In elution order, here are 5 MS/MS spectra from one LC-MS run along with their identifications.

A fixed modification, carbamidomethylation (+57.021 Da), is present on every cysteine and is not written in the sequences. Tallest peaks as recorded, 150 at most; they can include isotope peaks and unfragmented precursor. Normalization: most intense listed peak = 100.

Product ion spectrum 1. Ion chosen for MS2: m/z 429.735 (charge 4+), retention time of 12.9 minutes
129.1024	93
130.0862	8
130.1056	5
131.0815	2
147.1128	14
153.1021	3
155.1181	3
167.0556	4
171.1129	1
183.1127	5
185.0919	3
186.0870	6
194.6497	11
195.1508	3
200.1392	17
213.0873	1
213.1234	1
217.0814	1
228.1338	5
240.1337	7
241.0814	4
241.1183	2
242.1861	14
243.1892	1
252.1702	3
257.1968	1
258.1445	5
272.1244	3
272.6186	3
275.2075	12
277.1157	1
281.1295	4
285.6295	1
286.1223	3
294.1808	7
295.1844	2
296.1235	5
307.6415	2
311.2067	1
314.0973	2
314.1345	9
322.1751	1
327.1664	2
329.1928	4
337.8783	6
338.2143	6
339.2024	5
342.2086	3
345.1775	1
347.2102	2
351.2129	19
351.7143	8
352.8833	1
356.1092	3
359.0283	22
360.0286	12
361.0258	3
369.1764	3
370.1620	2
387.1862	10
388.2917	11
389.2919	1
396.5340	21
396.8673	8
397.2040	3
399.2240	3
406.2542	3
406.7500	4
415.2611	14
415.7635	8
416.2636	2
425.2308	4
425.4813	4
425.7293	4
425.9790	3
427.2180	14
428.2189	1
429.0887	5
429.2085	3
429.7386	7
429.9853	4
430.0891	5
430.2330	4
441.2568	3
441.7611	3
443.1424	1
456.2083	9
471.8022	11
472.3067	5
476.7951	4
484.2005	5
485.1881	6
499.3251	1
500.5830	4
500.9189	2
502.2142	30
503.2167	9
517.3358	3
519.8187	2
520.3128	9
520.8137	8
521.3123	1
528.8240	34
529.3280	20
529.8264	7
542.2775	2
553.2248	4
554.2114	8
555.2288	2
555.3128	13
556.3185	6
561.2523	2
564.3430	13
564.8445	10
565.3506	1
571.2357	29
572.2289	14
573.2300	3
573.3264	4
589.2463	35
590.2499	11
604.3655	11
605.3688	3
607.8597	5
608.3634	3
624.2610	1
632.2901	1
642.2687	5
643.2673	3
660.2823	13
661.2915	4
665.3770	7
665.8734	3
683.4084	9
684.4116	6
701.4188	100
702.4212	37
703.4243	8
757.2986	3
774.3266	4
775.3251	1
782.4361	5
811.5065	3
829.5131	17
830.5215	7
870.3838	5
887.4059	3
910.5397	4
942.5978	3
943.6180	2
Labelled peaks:
- y1 +K, 147.1128
- y2 +K, 275.2075
- y3 +L, 388.2917
- y3^2, 194.6497
- y4 +E, 517.3358
- y5 +S, 604.3655
- y6 +P, 701.4188
- y6^2, 351.2129
- y7 +K, 829.5131
- y7^2, 415.2611
- y8 +L, 942.5978
- y8^2, 471.8022
- y9^2 +N, 528.8240
- y9^3, 352.8833
- y10^2 +A, 564.3430
- y11^2 +S, 607.8597
- y12^2 +D, 665.3770
- b2 +KE, 258.1445
- b3 +E, 387.1862
- b4 +D, 502.2142
- b5 +S, 589.2463
- b6 +A, 660.2823
- b7 +N, 774.3266
- b8 +L, 887.4059
- y1-H2O, 129.1024
- y1-NH3, 130.0862
- y2-H2O, 257.1968
- y4-H2O, 499.3251
- y6-H2O, 683.4084
- y6-H2O^2, 342.2086
- y7-H2O, 811.5065
- y7-H2O^2, 406.2542
- y7-NH3^2, 406.7500
- y9-H2O^2, 519.8187
- y9-NH3^2, 520.3128
- b2-H2O, 240.1337
- b2-NH3, 241.1183
- b3-H2O, 369.1764
- b3-NH3, 370.1620
- b3-H2O^2, 185.0919
- b4-H2O, 484.2005
- b4-NH3, 485.1881
- b5-H2O, 571.2357
- b5-H2O^2, 286.1223
- b6-H2O, 642.2687
- b7-NH3, 757.2986
- b8-NH3, 870.3838
- a5, 561.2523
- a6, 632.2901
- parent-H2O^4, 425.2308
- parent-NH3^4, 425.4813
- internal AN, 186.0870
- internal NL-CO, 200.1392
- internal SE, 217.0814
- internal NL, 228.1338
- internal LK, 242.1861
- internal PSE-H2O, 296.1235
- internal PSE, 314.1345
- internal PSEL, 427.2180
- internal PSELK, 555.3128
- y1-H2O iso1, 130.1056
- y3^2 iso1, 195.1508
- internal LK iso1, 243.1892
- y6^2 iso1, 351.7143
- y3 iso1, 389.2919
- y7^2 iso1, 415.7635
- y7^2 iso2, 416.2636
- parent-NH3^4 iso1, 425.7293
- parent-NH3^4 iso2, 425.9790
- internal PSEL iso1, 428.2189
- y8^2 iso1, 472.3067
- b4 iso1, 503.2167
- y9-NH3^2 iso1, 520.8137
- y9-NH3^2 iso2, 521.3123
- y9^2 iso1, 529.3280
- y9^2 iso2, 529.8264
- internal PSELK iso1, 556.3185
- y10^2 iso1, 564.8445
- y10^2 iso2, 565.3506
- b5 iso1, 590.2499
- y5 iso1, 605.3688
- y11^2 iso1, 608.3634
- b6-H2O iso1, 643.2673
- b6 iso1, 661.2915
- y12^2 iso1, 665.8734
- y6-H2O iso1, 684.4116
- y6 iso1, 702.4212
- y6 iso2, 703.4243
- b7 iso1, 775.3251
- y7 iso1, 830.5215
Peptide: KEEDSANLKPSELKK, high
Protein: CD2-associated protein (CD2AP, Q9Y5K6)

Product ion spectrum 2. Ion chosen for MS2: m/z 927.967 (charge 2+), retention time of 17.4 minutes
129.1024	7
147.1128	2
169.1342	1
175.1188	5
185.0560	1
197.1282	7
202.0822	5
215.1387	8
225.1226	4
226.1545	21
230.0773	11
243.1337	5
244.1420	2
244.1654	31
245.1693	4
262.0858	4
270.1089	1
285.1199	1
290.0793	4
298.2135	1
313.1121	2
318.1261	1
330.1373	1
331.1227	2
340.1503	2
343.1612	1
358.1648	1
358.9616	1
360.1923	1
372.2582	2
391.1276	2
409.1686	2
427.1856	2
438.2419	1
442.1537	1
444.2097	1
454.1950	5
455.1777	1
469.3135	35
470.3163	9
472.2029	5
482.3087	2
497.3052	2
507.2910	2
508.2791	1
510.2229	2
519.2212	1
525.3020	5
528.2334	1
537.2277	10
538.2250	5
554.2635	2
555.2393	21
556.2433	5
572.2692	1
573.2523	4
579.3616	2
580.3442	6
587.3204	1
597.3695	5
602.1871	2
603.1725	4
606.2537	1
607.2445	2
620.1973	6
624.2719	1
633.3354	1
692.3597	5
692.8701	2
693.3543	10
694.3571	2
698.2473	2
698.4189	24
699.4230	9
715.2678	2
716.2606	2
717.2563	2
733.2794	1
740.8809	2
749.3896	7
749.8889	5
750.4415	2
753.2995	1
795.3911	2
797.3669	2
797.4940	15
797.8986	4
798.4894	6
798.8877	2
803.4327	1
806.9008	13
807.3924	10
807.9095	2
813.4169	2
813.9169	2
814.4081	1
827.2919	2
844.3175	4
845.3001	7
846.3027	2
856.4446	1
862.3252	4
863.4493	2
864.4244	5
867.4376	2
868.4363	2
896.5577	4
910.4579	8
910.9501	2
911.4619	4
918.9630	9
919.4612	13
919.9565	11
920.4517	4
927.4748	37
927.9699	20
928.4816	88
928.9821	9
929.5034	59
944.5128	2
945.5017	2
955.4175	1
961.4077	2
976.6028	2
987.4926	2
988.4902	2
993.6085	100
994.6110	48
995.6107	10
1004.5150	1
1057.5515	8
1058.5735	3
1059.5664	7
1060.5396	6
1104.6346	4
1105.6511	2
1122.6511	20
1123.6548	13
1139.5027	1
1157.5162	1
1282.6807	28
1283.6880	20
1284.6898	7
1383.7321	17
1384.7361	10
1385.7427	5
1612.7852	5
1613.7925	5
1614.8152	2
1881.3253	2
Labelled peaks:
- y1 +K, 147.1128
- y2 +P, 244.1654
- y3 +K, 372.2582
- y4 +P, 469.3135
- y5 +Q, 597.3695
- y6 +T, 698.4189
- y7 +V, 797.4940
- y8 +V, 896.5577
- y9 +P, 993.6085
- y9^2, 497.3052
- y10 +E, 1122.6511
- y11 +C, 1282.6807
- y12 +T, 1383.7321
- y12^2, 692.3597
- y13^2 +N, 749.3896
- y14 +N[+0.9840], 1612.7852
- y14^2, 806.9008
- y15^2 +L, 863.4493
- b2 +EL, 243.1337
- b3 +N[+0.9840], 358.1648
- b4 +N, 472.2029
- b5 +T, 573.2523
- b6 +C, 733.2794
- b7 +E, 862.3252
- b10 +PVV, 1157.5162
- y1-H2O, 129.1024
- y2-H2O, 226.1545
- y5-NH3, 580.3442
- y10-H2O, 1104.6346
- y11-NH3^2, 633.3354
- y13-NH3^2, 740.8809
- y14-H2O^2, 797.8986
- b2-H2O, 225.1226
- b3-H2O, 340.1503
- b4-H2O, 454.1950
- b4-NH3, 455.1777
- b5-H2O, 555.2393
- b6-H2O, 715.2678
- b6-NH3, 716.2606
- b7-H2O, 844.3175
- b7-NH3, 845.3001
- b10-H2O, 1139.5027
- a2, 215.1387
- a4, 444.2097
- parent-H2O^2, 918.9630
- parent-NH3^2, 919.4612
- parent^2, 927.9699
- internal PV-CO, 169.1342
- internal PV, 197.1282
- internal N[+0.9840]N-CO, 202.0822
- internal N[+0.9840]N, 230.0773
- internal TC, 262.0858
- internal CE, 290.0793
- internal N[+0.9840]NT-H2O, 313.1121
- internal N[+0.9840]NT, 331.1227
- internal LN[+0.9840]N, 343.1612
- internal TCE, 391.1276
- internal PVVTQ, 525.3020
- y2 iso1, 245.1693
- y4 iso1, 470.3163
- b5-H2O iso1, 556.2433
- y6 iso1, 699.4230
- y13^2 iso1, 749.8889
- b7-NH3 iso1, 846.3027
- parent-NH3^2 iso1, 919.9565
- parent-NH3^2 iso2, 920.4517
- y9 iso1, 994.6110
- y9 iso2, 995.6107
- y10 iso1, 1123.6548
- y11 iso1, 1283.6880
- y11 iso2, 1284.6898
- y12 iso1, 1384.7361
- y12 iso2, 1385.7427
- y14 iso1, 1613.7925
Peptide: ELN[+0.9840]NTCEPVVTQPKPK, fairly high; alternatively ELNN[+0.9840]TCEPVVTQPKPK, very low
Too few site-determining ions to place the modification firmly.
Protein: Heat shock protein 105 kDa (HSPH1, Q92598)

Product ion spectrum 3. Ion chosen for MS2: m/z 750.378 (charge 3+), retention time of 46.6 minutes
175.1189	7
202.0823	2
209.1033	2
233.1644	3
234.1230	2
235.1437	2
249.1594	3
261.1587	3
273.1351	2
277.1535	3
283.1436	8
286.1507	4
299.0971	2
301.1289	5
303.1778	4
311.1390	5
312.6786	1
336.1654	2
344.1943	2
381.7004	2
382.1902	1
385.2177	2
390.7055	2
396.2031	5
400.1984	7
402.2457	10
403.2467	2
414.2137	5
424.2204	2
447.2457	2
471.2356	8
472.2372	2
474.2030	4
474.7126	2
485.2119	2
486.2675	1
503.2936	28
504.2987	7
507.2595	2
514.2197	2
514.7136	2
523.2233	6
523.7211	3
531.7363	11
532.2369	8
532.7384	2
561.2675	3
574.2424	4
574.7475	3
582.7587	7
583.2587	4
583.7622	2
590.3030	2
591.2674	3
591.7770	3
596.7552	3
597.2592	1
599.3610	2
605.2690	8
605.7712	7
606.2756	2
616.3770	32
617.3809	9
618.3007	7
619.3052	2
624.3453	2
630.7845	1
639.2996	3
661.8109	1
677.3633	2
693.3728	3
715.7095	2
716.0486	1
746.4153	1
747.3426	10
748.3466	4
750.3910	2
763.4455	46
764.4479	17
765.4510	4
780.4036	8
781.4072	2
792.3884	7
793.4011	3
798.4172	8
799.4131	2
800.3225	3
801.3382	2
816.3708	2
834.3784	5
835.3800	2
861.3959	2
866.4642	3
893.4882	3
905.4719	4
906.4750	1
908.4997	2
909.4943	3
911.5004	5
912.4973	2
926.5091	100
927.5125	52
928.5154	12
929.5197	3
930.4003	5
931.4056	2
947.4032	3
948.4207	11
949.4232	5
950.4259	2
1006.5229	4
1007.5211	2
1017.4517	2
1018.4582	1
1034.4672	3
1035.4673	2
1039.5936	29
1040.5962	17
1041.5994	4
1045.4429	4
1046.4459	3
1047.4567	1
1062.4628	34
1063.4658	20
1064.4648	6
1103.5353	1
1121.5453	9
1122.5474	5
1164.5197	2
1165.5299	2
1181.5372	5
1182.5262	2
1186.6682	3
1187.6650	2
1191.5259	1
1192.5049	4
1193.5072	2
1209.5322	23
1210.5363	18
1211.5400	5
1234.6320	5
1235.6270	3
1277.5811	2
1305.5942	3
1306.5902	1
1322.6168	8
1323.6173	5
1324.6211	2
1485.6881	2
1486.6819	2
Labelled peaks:
- y1 +R, 175.1189
- y2 +Q, 303.1778
- y3 +V, 402.2457
- y4 +T, 503.2936
- y5 +L, 616.3770
- y6 +F, 763.4455
- y7 +Y, 926.5091
- y8 +I, 1039.5936
- y9 +F, 1186.6682
- b3 +YVH, 400.1984
- b4 +A, 471.2356
- b5 +F, 618.3007
- b6 +E, 747.3426
- b7 +S, 834.3784
- b8 +N, 948.4207
- b8^2, 474.7126
- b9 +N, 1062.4628
- b9^2, 531.7363
- b10 +F, 1209.5322
- b10^2, 605.2690
- b11 +I, 1322.6168
- b11^2, 661.8109
- b12 +Y, 1485.6881
- y2-NH3, 286.1507
- y3-NH3, 385.2177
- y4-NH3, 486.2675
- y6-NH3, 746.4153
- y7-H2O, 908.4997
- b3-H2O, 382.1902
- b7-H2O, 816.3708
- b9-NH3, 1045.4429
- b9-NH3^2, 523.2233
- b10-H2O, 1191.5259
- b10-NH3, 1192.5049
- b10-NH3^2, 596.7552
- b11-NH3, 1305.5942
- a2, 235.1437
- a9, 1034.4672
- a10, 1181.5372
- internal SN, 202.0823
- internal HA, 209.1033
- internal FI-CO, 233.1644
- internal IY-CO, 249.1594
- internal FI, 261.1587
- internal IY, 277.1535
- internal YF-CO, 283.1436
- internal YF, 311.1390
- internal FIY, 424.2204
- internal HAFE, 485.2119
- y3 iso1, 403.2467
- b4 iso1, 472.2372
- y4 iso1, 504.2987
- b9-NH3^2 iso1, 523.7211
- b9^2 iso1, 532.2369
- b9^2 iso2, 532.7384
- b10-NH3^2 iso1, 597.2592
- b10^2 iso1, 605.7712
- b10^2 iso2, 606.2756
- y5 iso1, 617.3809
- b5 iso1, 619.3052
- b6 iso1, 748.3466
- y6 iso1, 764.4479
- y6 iso2, 765.4510
- b7 iso1, 835.3800
- y7 iso1, 927.5125
- y7 iso2, 928.5154
- y7 iso3, 929.5197
- b8 iso1, 949.4232
- b8 iso2, 950.4259
- a9 iso1, 1035.4673
- y8 iso1, 1040.5962
- y8 iso2, 1041.5994
- b9-NH3 iso1, 1046.4459
- b9-NH3 iso2, 1047.4567
- b9 iso1, 1063.4658
- b9 iso2, 1064.4648
- y9 iso1, 1187.6650
- b10-NH3 iso1, 1193.5072
- b10 iso1, 1210.5363
- b10 iso2, 1211.5400
- b11-NH3 iso1, 1306.5902
- b11 iso1, 1323.6173
- b11 iso2, 1324.6211
- b12 iso1, 1486.6819
Peptide: YVHAFESNNFIYFLTVQR picked at isotope +1, fairly high
Protein: Hepatocyte growth factor receptor (MET, P08581)

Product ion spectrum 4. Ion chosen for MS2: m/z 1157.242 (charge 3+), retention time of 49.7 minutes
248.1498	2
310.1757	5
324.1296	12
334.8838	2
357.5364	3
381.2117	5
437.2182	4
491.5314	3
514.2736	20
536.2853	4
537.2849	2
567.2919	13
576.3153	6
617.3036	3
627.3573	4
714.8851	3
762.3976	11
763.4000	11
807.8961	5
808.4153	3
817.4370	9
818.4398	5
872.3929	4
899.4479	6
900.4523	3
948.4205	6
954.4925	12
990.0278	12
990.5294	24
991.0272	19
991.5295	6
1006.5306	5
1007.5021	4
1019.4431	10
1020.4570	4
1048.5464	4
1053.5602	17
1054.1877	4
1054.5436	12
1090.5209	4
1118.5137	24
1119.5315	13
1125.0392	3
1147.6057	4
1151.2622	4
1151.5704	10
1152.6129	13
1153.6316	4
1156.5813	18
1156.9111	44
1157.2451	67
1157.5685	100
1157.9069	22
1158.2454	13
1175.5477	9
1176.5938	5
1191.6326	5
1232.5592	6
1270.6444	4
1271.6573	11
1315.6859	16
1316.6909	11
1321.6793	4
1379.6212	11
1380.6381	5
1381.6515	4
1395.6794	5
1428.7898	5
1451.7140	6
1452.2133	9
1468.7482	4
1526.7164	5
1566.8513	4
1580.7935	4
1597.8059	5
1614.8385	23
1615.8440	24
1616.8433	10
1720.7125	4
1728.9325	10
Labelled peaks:
- y2 +YK, 310.1757
- y3 +A, 381.2117
- y4 +W, 567.2919
- y6 +HL, 817.4370
- y7 +H, 954.4925
- y8 +V, 1053.5602
- y9 +V, 1152.6129
- y10 +Y, 1315.6859
- y11 +L, 1428.7898
- y11^2, 714.8851
- y13 +GE, 1614.8385
- y19^2, 1147.6057
- b7, 948.4205
- b8 +A, 1019.4431
- b9 +V, 1118.5137
- b10 +G, 1175.5477
- b11 +G, 1232.5592
- b12 +F, 1379.6212
- b13 +F, 1526.7164
- b25^2, 1451.7140
- y13-NH3, 1597.8059
- a9, 1090.5209
- parent^3, 1156.9111
- y6 iso1, 818.4398
- parent^3 iso1, 1157.2451
- y10 iso1, 1316.6909
- b25^2 iso1, 1452.2133
- y13 iso1, 1615.8440
- y13 iso2, 1616.8433
Peptide: YRQENQEAVGGFFSQIGELYVVHHLWAYK picked at isotope +1, fairly high
Protein: Protein NipSnap homolog 1 (NIPSNAP1, Q9BPW8)

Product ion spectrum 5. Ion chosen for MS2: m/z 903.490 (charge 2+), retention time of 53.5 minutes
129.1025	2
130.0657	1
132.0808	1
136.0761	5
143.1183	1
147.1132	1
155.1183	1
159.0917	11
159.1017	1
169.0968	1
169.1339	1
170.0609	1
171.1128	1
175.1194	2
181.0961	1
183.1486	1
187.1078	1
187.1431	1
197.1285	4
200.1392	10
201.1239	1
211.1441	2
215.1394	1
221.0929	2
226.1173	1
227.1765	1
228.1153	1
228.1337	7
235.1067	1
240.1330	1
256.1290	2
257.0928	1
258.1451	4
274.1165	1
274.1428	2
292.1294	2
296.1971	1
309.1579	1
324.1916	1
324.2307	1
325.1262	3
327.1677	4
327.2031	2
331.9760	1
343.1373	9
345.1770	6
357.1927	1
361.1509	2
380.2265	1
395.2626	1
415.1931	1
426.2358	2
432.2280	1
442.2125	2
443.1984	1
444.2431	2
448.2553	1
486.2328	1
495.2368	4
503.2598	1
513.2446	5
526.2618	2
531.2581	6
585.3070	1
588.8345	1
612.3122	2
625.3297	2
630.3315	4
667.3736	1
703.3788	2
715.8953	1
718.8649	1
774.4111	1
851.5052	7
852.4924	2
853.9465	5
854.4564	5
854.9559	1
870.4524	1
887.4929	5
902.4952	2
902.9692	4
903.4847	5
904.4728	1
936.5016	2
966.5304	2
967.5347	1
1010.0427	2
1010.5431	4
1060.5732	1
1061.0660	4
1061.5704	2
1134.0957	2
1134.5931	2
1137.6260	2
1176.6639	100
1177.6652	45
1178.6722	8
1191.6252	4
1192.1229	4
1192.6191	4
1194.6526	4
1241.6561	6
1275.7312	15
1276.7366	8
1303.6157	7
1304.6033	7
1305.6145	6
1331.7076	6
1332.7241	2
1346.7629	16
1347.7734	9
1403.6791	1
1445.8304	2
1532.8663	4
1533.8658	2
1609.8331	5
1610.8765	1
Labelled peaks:
- y1 +R, 175.1194
- y4 +STY, 526.2618
- y5 +V, 625.3297
- y7 +LL, 851.5052
- y8 +D, 966.5304
- y10 +PL, 1176.6639
- y10^2, 588.8345
- y11 +V, 1275.7312
- y12 +A, 1346.7629
- y13 +V, 1445.8304
- y14 +S, 1532.8663
- b2 +WS, 274.1165
- b3 +S, 361.1509
- b5 +VA, 531.2581
- b6 +V, 630.3315
- b3-H2O, 343.1373
- b4-H2O, 442.2125
- b5-H2O, 513.2446
- b6-H2O, 612.3122
- a5, 503.2598
- internal VA-CO, 143.1183
- internal SV-H2O, 169.0968
- internal VP-CO, 169.1339
- internal VA, 171.1128
- internal PL-CO, 183.1486
- internal SV, 187.1078
- internal VP, 197.1285
- internal PL, 211.1441
- internal LL, 227.1765
- internal SVA-H2O, 240.1330
- internal SVA, 258.1451
- internal SSVA, 345.1770
- imm. Y, 136.0761
- imm. W, 159.0917
- y8 iso1, 967.5347
- y10 iso1, 1177.6652
- y10 iso2, 1178.6722
- y11 iso1, 1276.7366
- y12 iso1, 1347.7734
- y14 iso1, 1533.8658
Peptide: WSSVAVPLDLLVSTYR, high
Protein: GRB2-associated and regulator of MAPK protein 1 (GAREM1, Q9H706)

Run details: Species: Homo sapiens. Sample conditions: run type: fraction series; strain: MHCC97H; material: cells; health: hepatocellular carcinoma; method: Q Exactive, data-dependent LC-MS/MS; fraction: fraction 19. Which fragmentation method? HCD.